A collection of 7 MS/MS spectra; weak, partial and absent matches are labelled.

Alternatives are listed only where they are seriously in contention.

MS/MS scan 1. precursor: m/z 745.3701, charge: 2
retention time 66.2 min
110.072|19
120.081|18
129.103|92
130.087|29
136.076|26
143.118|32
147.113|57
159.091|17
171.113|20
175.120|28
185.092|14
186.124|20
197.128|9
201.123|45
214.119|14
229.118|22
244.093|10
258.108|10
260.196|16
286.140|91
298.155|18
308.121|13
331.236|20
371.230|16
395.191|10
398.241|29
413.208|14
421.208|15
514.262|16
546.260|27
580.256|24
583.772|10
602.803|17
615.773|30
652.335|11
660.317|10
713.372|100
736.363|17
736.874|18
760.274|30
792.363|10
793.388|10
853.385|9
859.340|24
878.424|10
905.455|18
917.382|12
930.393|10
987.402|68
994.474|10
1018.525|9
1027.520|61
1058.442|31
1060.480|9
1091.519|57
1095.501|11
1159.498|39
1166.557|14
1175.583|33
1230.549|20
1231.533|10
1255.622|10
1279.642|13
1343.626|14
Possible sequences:
- AVDIPHM(+15.99)DIEALK + a sodium ion in place of a proton (+21.982 Da) (site open) - 90%
Annotated peaks:
110.072|19 [Imm-H]
120.081|18 [unknown]
129.103|92 [y1-H2O]
130.087|29 [y1-NH3]
136.076|26 [unknown]
143.118|32 [a2]
147.113|57 [y1]
159.091|17 [unknown]
171.113|20 [b2]
175.120|28 [unknown]
185.092|14 [unknown]
186.124|20 [unknown]
197.128|9 [unknown]
201.123|45 [unknown]
214.119|14 [unknown]
229.118|22 [unknown]
244.093|10 [unknown]
258.108|10 [unknown]
260.196|16 [y2]
286.140|91 [b3]
298.155|18 [unknown]
308.121|13 [unknown]
331.236|20 [y3]
371.230|16 [unknown]
395.191|10 [unknown]
398.241|29 [unknown]
413.208|14 [unknown]
421.208|15 [unknown]
514.262|16 [y9-CH4SO++]
546.260|27 [y9++]
580.256|24 [b10++]
583.772|10 [unknown]
602.803|17 [y10++]
615.773|30 [b11++]
652.335|11 [unknown]
660.317|10 [y11++]
713.372|100 [parent-CH4SO++]
736.363|17 [parent-H2O++]
736.874|18 [unknown]
760.274|30 [unknown]
792.363|10 [unknown]
793.388|10 [unknown]
853.385|9 [b8-CH4SO]
859.340|24 [unknown]
878.424|10 [unknown]
905.455|18 [unknown]
917.382|12 [b8]
930.393|10 [unknown]
987.402|68 [unknown]
994.474|10 [y8]
1018.525|9 [unknown]
1027.520|61 [y9-CH4SO]
1058.442|31 [unknown]
1060.480|9 [unknown]
1091.519|57 [y9]
1095.501|11 [b10-CH4SO]
1159.498|39 [b10]
1166.557|14 [unknown]
1175.583|33 [unknown]
1230.549|20 [b11]
1231.533|10 [unknown]
1255.622|10 [y11-CH4SO]
1279.642|13 [unknown]
1343.626|14 [b12]

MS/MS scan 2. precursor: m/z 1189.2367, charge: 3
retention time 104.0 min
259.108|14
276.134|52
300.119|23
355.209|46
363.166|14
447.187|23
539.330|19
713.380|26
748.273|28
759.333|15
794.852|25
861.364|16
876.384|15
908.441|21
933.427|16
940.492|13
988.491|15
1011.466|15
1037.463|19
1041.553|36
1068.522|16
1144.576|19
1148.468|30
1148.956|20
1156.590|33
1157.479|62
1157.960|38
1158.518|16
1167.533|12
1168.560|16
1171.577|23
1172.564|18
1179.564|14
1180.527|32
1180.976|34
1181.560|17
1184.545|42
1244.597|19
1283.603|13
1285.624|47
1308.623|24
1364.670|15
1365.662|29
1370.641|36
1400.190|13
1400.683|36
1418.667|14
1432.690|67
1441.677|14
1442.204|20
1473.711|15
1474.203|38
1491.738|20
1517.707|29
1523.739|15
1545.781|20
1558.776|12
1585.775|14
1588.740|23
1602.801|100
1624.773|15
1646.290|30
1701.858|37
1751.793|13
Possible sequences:
- FQSSAVM(+15.99)ALQEASEAYLVGLFEDTNLC(+71.04)AIHAK plus a sodium ion in place of a proton (+21.982 Da), site not determined - 90%
Annotated peaks:
259.108|14 [b2-NH3]
276.134|52 [b2]
300.119|23 [unknown]
355.209|46 [y3]
363.166|14 [b3]
447.187|23 [unknown]
539.330|19 [y5]
713.380|26 [y6]
748.273|28 [unknown]
759.333|15 [unknown]
794.852|25 [unknown]
861.364|16 [unknown]
876.384|15 [unknown]
908.441|21 [unknown]
933.427|16 [unknown]
940.492|13 [y8]
988.491|15 [unknown]
1011.466|15 [unknown]
1037.463|19 [unknown]
1041.553|36 [y9]
1068.522|16 [y29+++]
1144.576|19 [unknown]
1148.468|30 [unknown]
1148.956|20 [unknown]
1156.590|33 [y10]
1157.479|62 [unknown]
1157.960|38 [unknown]
1158.518|16 [unknown]
1167.533|12 [unknown]
1168.560|16 [unknown]
1171.577|23 [unknown]
1172.564|18 [unknown]
1179.564|14 [unknown]
1180.527|32 [unknown]
1180.976|34 [unknown]
1181.560|17 [unknown]
1184.545|42 [unknown]
1244.597|19 [unknown]
1283.603|13 [unknown]
1285.624|47 [y11]
1308.623|24 [unknown]
1364.670|15 [y24++]
1365.662|29 [unknown]
1370.641|36 [unknown]
1400.190|13 [y25++]
1400.683|36 [y25++ iso1]
1418.667|14 [unknown]
1432.690|67 [y12]
1441.677|14 [unknown]
1442.204|20 [unknown]
1473.711|15 [y26++]
1474.203|38 [y26++ iso1]
1491.738|20 [unknown]
1517.707|29 [unknown]
1523.739|15 [unknown]
1545.781|20 [y13]
1558.776|12 [y28++]
1585.775|14 [y14-NH3]
1588.740|23 [unknown]
1602.801|100 [y14]
1624.773|15 [unknown]
1646.290|30 [unknown]
1701.858|37 [y15]
1751.793|13 [unknown]

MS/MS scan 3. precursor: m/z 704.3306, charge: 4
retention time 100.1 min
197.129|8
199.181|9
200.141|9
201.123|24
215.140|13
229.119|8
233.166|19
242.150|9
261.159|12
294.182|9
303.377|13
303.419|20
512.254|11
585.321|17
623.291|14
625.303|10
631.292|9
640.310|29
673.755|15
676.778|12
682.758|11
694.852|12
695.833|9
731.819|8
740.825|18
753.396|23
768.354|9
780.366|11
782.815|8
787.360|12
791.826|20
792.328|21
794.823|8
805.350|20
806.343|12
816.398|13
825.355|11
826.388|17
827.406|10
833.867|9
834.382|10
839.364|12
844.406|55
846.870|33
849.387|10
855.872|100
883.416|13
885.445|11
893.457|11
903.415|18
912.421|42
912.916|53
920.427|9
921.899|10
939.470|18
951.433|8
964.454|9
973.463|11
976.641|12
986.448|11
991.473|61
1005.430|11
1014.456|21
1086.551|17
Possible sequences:
- KIDLDSDGFLTESELSSWIQMSFK and a calcium ion in place of two protons (+37.947 Da), position not fixed by the fragments - 90%
Annotated peaks:
197.129|8 [internal-LT-H2O]
199.181|9 [unknown]
200.141|9 [unknown]
201.123|24 [internal-LS]
215.140|13 [internal-LT]
229.119|8 [internal-ID]
233.166|19 [internal-FL-CO]
242.150|9 [internal-IQ]
261.159|12 [internal-FL]
294.182|9 [y2]
303.377|13 [unknown]
303.419|20 [unknown]
512.254|11 [y4]
585.321|17 [b5]
623.291|14 [y5-NH3]
625.303|10 [unknown]
631.292|9 [unknown]
640.310|29 [y5]
673.755|15 [unknown]
676.778|12 [unknown]
682.758|11 [unknown]
694.852|12 [unknown]
695.833|9 [unknown]
731.819|8 [y12-H2O++]
740.825|18 [y12++]
753.396|23 [y6]
768.354|9 [unknown]
780.366|11 [unknown]
782.815|8 [unknown]
787.360|12 [unknown]
791.826|20 [unknown]
792.328|21 [unknown]
794.823|8 [unknown]
805.350|20 [y13++]
806.343|12 [unknown]
816.398|13 [unknown]
825.355|11 [unknown]
826.388|17 [b8-H2O]
827.406|10 [unknown]
833.867|9 [unknown]
834.382|10 [unknown]
839.364|12 [unknown]
844.406|55 [b8]
846.870|33 [y14-H2O++]
849.387|10 [unknown]
855.872|100 [y14++]
883.416|13 [unknown]
885.445|11 [unknown]
893.457|11 [unknown]
903.415|18 [y15-H2O++]
912.421|42 [y15++]
912.916|53 [y15++ iso1]
920.427|9 [unknown]
921.899|10 [unknown]
939.470|18 [y7]
951.433|8 [unknown]
964.454|9 [unknown]
973.463|11 [b9-H2O]
976.641|12 [unknown]
986.448|11 [unknown]
991.473|61 [b9]
1005.430|11 [unknown]
1014.456|21 [y17++]
1086.551|17 [b10-H2O]

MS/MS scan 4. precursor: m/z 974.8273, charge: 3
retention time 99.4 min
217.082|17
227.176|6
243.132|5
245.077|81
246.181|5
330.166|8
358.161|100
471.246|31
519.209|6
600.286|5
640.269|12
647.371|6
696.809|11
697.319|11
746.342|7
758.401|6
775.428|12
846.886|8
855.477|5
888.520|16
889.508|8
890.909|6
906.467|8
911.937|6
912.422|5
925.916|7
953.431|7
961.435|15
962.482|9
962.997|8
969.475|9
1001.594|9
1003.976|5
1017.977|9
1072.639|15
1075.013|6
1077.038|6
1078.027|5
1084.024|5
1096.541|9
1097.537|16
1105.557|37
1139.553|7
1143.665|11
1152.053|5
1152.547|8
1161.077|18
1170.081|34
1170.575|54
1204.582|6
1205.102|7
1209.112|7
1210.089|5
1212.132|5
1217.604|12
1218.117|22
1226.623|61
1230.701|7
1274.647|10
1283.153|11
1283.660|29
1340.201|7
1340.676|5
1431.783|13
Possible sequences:
- DELILEGNDIELVSNSAALIQQATTVK, carrying a calcium ion in place of two protons (+37.947 Da) at an undetermined site - 90%
Annotated peaks:
217.082|17 [a2]
227.176|6 [internal-LI]
243.132|5 [internal-EL]
245.077|81 [b2]
246.181|5 [y2]
330.166|8 [a3]
358.161|100 [b3]
471.246|31 [b4]
519.209|6 [unknown]
600.286|5 [unknown]
640.269|12 [unknown]
647.371|6 [y6]
696.809|11 [unknown]
697.319|11 [unknown]
746.342|7 [unknown]
758.401|6 [y7-NH3]
775.428|12 [y7]
846.886|8 [unknown]
855.477|5 [unknown]
888.520|16 [y8]
889.508|8 [unknown]
890.909|6 [unknown]
906.467|8 [unknown]
911.937|6 [unknown]
912.422|5 [unknown]
925.916|7 [unknown]
953.431|7 [unknown]
961.435|15 [unknown]
962.482|9 [unknown]
962.997|8 [unknown]
969.475|9 [unknown]
1001.594|9 [y9]
1003.976|5 [unknown]
1017.977|9 [unknown]
1072.639|15 [y10]
1075.013|6 [unknown]
1077.038|6 [y20++]
1078.027|5 [unknown]
1084.024|5 [unknown]
1096.541|9 [y21-H2O++]
1097.537|16 [unknown]
1105.557|37 [y21++]
1139.553|7 [unknown]
1143.665|11 [y11]
1152.053|5 [unknown]
1152.547|8 [unknown]
1161.077|18 [y22-H2O++]
1170.081|34 [y22++]
1170.575|54 [y22++ iso1]
1204.582|6 [unknown]
1205.102|7 [unknown]
1209.112|7 [unknown]
1210.089|5 [unknown]
1212.132|5 [unknown]
1217.604|12 [y23-H2O++]
1218.117|22 [y23-NH3++]
1226.623|61 [y23++]
1230.701|7 [y12]
1274.647|10 [y24-NH3++]
1283.153|11 [y24++]
1283.660|29 [y24++ iso1]
1340.201|7 [unknown]
1340.676|5 [unknown]
1431.783|13 [y14]

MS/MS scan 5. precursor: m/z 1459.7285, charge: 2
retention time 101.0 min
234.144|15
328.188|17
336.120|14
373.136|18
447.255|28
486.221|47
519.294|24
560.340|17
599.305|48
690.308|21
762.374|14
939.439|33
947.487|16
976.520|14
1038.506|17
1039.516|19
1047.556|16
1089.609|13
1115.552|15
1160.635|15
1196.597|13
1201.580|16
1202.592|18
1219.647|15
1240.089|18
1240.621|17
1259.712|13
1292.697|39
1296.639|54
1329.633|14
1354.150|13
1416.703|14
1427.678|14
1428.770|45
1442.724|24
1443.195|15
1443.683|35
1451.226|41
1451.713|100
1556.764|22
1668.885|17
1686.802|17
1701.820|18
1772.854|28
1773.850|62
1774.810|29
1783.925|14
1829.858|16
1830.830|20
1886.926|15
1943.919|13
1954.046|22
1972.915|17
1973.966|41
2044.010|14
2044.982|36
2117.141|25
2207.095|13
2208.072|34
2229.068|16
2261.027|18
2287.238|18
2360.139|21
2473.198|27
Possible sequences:
- LVDISYGGENGFNQAIELSTEVLSNVK with a sodium ion in place of a proton (+21.982 Da) (unlocalised) - 40%
Annotated peaks:
234.144|15 [unknown]
328.188|17 [b3]
336.120|14 [unknown]
373.136|18 [unknown]
447.255|28 [y4]
486.221|47 [unknown]
519.294|24 [unknown]
560.340|17 [y5]
599.305|48 [unknown]
690.308|21 [unknown]
762.374|14 [unknown]
939.439|33 [unknown]
947.487|16 [unknown]
976.520|14 [y9]
1038.506|17 [unknown]
1039.516|19 [unknown]
1047.556|16 [unknown]
1089.609|13 [y10]
1115.552|15 [unknown]
1160.635|15 [unknown]
1196.597|13 [unknown]
1201.580|16 [unknown]
1202.592|18 [unknown]
1219.647|15 [unknown]
1240.089|18 [unknown]
1240.621|17 [y11]
1259.712|13 [unknown]
1292.697|39 [unknown]
1296.639|54 [unknown]
1329.633|14 [unknown]
1354.150|13 [unknown]
1416.703|14 [unknown]
1427.678|14 [unknown]
1428.770|45 [unknown]
1442.724|24 [unknown]
1443.195|15 [unknown]
1443.683|35 [unknown]
1451.226|41 [parent-NH3++]
1451.713|100 [unknown]
1556.764|22 [unknown]
1668.885|17 [unknown]
1686.802|17 [unknown]
1701.820|18 [unknown]
1772.854|28 [unknown]
1773.850|62 [unknown]
1774.810|29 [unknown]
1783.925|14 [unknown]
1829.858|16 [b17]
1830.830|20 [unknown]
1886.926|15 [unknown]
1943.919|13 [unknown]
1954.046|22 [unknown]
1972.915|17 [unknown]
1973.966|41 [unknown]
2044.010|14 [unknown]
2044.982|36 [unknown]
2117.141|25 [unknown]
2207.095|13 [unknown]
2208.072|34 [unknown]
2229.068|16 [unknown]
2261.027|18 [unknown]
2287.238|18 [unknown]
2360.139|21 [unknown]
2473.198|27 [unknown]

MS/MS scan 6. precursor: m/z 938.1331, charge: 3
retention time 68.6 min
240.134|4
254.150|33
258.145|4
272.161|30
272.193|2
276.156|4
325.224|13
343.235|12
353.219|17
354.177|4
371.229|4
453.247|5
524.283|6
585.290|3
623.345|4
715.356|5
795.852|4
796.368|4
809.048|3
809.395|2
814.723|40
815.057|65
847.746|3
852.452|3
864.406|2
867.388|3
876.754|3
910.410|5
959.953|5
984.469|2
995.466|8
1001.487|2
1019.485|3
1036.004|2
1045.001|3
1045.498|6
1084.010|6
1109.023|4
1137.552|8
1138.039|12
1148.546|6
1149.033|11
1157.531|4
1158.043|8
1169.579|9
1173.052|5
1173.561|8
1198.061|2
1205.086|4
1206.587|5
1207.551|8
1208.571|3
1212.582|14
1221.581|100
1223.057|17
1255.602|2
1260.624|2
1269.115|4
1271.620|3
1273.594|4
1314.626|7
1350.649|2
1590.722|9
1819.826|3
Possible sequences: unassigned

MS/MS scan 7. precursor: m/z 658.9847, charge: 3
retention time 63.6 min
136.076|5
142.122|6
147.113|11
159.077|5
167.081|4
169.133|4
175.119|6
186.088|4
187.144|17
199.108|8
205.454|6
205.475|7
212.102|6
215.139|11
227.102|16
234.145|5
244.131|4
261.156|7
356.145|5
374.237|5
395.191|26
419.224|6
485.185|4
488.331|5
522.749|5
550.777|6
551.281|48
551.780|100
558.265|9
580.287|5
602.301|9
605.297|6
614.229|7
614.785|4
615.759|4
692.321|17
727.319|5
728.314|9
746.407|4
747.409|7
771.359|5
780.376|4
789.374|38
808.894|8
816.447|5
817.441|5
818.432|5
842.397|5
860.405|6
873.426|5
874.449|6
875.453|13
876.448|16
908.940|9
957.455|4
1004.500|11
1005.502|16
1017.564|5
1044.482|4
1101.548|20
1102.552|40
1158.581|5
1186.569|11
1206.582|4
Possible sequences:
- ASAEGPLLGPEAAPSGEGAGSK plus a sodium ion in place of a proton (+21.982 Da), site not determined - 90%
Annotated peaks:
136.076|5 [unknown]
142.122|6 [unknown]
147.113|11 [y1]
159.077|5 [b2]
167.081|4 [unknown]
169.133|4 [unknown]
175.119|6 [unknown]
186.088|4 [internal-GAG]
187.144|17 [unknown]
199.108|8 [unknown]
205.454|6 [unknown]
205.475|7 [unknown]
212.102|6 [b3-H2O]
215.139|11 [unknown]
227.102|16 [unknown]
234.145|5 [y2]
244.131|4 [unknown]
261.156|7 [unknown]
356.145|5 [unknown]
374.237|5 [unknown]
395.191|26 [y9++]
419.224|6 [y5]
485.185|4 [unknown]
488.331|5 [unknown]
522.749|5 [unknown]
550.777|6 [unknown]
551.281|48 [unknown]
551.780|100 [unknown]
558.265|9 [unknown]
580.287|5 [unknown]
602.301|9 [unknown]
605.297|6 [y7]
614.229|7 [unknown]
614.785|4 [unknown]
615.759|4 [unknown]
692.321|17 [y8]
727.319|5 [unknown]
728.314|9 [unknown]
746.407|4 [unknown]
747.409|7 [unknown]
771.359|5 [y9-H2O]
780.376|4 [y17++]
789.374|38 [y9]
808.894|8 [y18++]
816.447|5 [unknown]
817.441|5 [unknown]
818.432|5 [unknown]
842.397|5 [y10-H2O]
860.405|6 [y10]
873.426|5 [y19++]
874.449|6 [unknown]
875.453|13 [b10-H2O]
876.448|16 [unknown]
908.940|9 [y20++]
957.455|4 [unknown]
1004.500|11 [unknown]
1005.502|16 [unknown]
1017.564|5 [unknown]
1044.482|4 [b11]
1101.548|20 [unknown]
1102.552|40 [unknown]
1158.581|5 [a13]
1186.569|11 [b13]
1206.582|4 [unknown]

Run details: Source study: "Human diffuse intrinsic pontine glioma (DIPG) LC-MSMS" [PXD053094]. The sample was obtained from Homo sapiens. Sample details: material: anti-Flag immunoprecipitate from whole-cell lysate; extract: Flag affinity pull-down, SDS-PAGE gel bands. The proteins were cleaved with trypsin. Measured on Q Exactive HF (HCD).